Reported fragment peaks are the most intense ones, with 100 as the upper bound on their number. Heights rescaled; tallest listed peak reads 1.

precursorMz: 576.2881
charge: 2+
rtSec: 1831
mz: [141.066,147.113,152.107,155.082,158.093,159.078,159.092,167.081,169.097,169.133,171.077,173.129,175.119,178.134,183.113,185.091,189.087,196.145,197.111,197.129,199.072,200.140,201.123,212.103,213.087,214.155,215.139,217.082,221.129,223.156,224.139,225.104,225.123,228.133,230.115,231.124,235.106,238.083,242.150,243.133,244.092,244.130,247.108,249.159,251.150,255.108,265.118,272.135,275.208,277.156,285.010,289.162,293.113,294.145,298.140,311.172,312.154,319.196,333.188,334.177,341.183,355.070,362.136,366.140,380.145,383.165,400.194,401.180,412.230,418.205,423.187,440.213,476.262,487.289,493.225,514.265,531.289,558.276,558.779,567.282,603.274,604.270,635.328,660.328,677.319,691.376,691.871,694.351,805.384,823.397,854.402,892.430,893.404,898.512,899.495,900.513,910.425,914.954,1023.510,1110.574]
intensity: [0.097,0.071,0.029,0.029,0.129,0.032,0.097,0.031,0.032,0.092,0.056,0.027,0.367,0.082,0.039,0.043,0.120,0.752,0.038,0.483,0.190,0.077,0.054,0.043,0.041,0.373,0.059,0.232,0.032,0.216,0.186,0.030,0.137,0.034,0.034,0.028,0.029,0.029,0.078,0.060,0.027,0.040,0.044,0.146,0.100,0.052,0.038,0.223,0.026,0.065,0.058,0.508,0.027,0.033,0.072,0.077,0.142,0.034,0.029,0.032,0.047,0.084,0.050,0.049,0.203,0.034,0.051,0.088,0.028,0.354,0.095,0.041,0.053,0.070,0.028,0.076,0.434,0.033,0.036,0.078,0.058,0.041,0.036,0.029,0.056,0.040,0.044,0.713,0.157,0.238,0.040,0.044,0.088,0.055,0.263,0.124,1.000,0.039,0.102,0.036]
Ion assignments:
ion	m/z
y1 +R	175.119
y2 +N	289.162
y3 +E	418.205
y4 +L	531.289
y5 +Y	694.351
y6 +E	823.397
y7 +S	910.425
y8 +L	1023.510
b2 +QL	242.150
y1-17	158.093
y2-17	272.135
y3-18	400.194
y3-17	401.180
y4-17	514.265
y6-18	805.384
y7-17	893.404
b2-18	224.139
b2-17	225.123
b3-18	311.172
b3-17	312.154
b4-18	440.213
b5-18	603.274
a2	214.155
parent-18^2	567.282
int. LS-28	173.129
int. LS-18	183.113
int. SE-28	189.087
int. SE-18	199.072
int. LS	201.123
int. LE-28	215.139
int. SE	217.082
int. LE	243.133
int. EN	244.092
int. YL-28	249.159
int. EY-28	265.118
int. YL	277.156
int. EY	293.113
int. SEY-18	362.136
int. SEY	380.145
Suggested sequence: QLSEYLENR - near certain
Modifications: none | Backbone bonds with an ion: 8 of 8 | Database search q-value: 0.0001 | Stretches of unproven order: none

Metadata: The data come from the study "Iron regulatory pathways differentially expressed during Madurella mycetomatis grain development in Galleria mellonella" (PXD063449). Species of origin: Madurella mycetomatis. Recorded for this sample: strain: MM55; material: mycelia; treatment: iron limitation; time: 7 days; medium: iron-deplete yeast nitrogen base with glucose and glutamine, pH 6.5; extract: SDS lysate, FASP tryptic digest. The protease here was trypsin. MS instrument: Q Exactive | fragmentation: HCD.